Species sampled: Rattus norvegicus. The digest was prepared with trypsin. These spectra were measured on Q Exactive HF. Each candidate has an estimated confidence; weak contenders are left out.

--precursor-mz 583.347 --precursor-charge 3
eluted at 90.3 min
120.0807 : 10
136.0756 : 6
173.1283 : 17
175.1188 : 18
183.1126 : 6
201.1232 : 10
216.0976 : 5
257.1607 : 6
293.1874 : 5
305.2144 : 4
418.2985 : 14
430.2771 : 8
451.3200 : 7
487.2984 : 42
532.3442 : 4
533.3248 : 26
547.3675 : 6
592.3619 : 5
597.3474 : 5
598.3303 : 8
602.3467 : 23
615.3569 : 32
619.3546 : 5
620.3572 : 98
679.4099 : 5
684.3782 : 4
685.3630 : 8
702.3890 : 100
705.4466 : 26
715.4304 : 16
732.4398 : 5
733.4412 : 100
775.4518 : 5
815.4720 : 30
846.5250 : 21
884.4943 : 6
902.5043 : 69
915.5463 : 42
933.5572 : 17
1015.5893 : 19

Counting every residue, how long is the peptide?
Residues: 14.

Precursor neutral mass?
Evaluating 3 × (m/z − 1.00728) gives 1747.019 Da.

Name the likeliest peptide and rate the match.
1. (tmtpro)-LDSILSLSQGGVVR [99%]

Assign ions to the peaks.
SI-CO internal 173.1283 | y1 175.1188 | SI-H2O internal 183.1126 | SI internal 201.1232 | SQ internal 216.0976 | y2-NH3 257.1607 | whole tag 305.2144 | b1 418.2985 | y4 430.2771 | y5 487.2984 | b2 533.3248 | a3 592.3619 | y6-NH3 598.3303 | b3-H2O 602.3467 | y6 615.3569 | b3 620.3572 | y7-H2O 684.3782 | y7-NH3 685.3630 | y7 702.3890 | a4 705.4466 | b4-H2O 715.4304 | b4 733.4412 | y8 815.4720 | b5 846.5250 | y9-H2O 884.4943 | y9 902.5043 | b6-H2O 915.5463 | b6 933.5572 | y10 1015.5893